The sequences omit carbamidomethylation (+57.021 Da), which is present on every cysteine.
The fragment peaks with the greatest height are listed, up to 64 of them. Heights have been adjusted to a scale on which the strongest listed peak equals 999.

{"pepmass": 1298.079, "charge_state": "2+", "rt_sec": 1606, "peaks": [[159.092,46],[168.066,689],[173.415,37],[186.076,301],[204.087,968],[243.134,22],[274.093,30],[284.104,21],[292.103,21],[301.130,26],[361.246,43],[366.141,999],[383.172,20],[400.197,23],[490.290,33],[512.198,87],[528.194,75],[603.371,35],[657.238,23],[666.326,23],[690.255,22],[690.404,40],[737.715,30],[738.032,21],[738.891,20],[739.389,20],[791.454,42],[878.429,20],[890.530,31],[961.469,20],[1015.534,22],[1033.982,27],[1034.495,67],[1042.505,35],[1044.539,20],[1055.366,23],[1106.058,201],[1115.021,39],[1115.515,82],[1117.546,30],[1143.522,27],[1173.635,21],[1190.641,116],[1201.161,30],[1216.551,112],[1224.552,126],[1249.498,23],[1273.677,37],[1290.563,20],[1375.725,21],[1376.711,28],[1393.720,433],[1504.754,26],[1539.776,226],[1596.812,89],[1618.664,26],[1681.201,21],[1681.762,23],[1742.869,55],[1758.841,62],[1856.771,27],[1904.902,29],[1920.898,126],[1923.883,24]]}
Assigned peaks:
ion	m/z
imm(W)	159.092
oxonium HexNAc-2H2O	168.066
oxonium HexNAc-H2O	186.076
oxonium HexNAc	204.087
internal LE	243.134
b2-NH3	284.104
b2	301.130
y3	361.246
oxonium HexHexNAc	366.141
b3-NH3	383.172
b3	400.197
y4	490.290
oxonium HexHexNAcFuc	512.198
oxonium Hex2HexNAc	528.194
y5	603.371
y6	690.404
y7	791.454
y8	890.530
b9	1044.539
Y0	1190.641
Y1	1393.720
Y1+Fuc	1539.776
Y2	1596.812
Y2+Fuc	1742.869
Y4	1920.898
Matches:
1. WN(+1403.51)VTSLETLK selected as M+1 - strong
PTMs: an N-glycan of composition HexNAc3Hex4Fuc1 on N2; Explained intensity: 75%; Bond coverage: 7 of 9; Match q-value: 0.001; Protein: Mesothelin (MSLN, Q13421); Neutral mass: 2594.143 Da (M+1 peak); Stretches of unproven order: W1-N2, T8-L9

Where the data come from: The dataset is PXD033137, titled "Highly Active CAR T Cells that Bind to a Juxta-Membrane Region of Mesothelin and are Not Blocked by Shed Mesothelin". Derived from Homo sapiens. Recorded for this sample: extract: anti-MSLN affinity-purified shed MSLN, trypsin digest; fraction: fraction 2. Peptides were generated by digestion with trypsin. For these measurements the instrument was Orbitrap Fusion.